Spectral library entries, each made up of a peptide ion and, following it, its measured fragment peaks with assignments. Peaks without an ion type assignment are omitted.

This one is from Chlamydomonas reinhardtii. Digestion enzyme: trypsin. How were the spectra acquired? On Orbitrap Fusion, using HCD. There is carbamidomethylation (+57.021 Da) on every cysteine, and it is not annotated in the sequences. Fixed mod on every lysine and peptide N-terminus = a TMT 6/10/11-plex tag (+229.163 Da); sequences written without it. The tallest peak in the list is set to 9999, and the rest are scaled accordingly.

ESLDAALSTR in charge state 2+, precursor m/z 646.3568
175.1189	7102 (y1)
230.1705	9659 (cleaved tag)
259.1396	1995 (y2-NH3)
331.2166	1829 (a1)
346.1716	1803 (y3-NH3)
359.2103	3659 (b1)
446.2436	1318 (b2)
559.3262	1347 (b3)
618.3591	9999 (y6)
637.3529	5482 (p-H2O²⁺)
674.3548	9880 (b4)
733.3889	1271 (y7)
745.3925	3778 (b5)
816.4359	8695 (b6)
929.5192	3840 (b7)
933.4988	5151 (y9)
1016.5438	2413 (b8)
1099.5894	1260 (b9-H2O)
1117.5784	2204 (b9)
Assignment confidence: 99%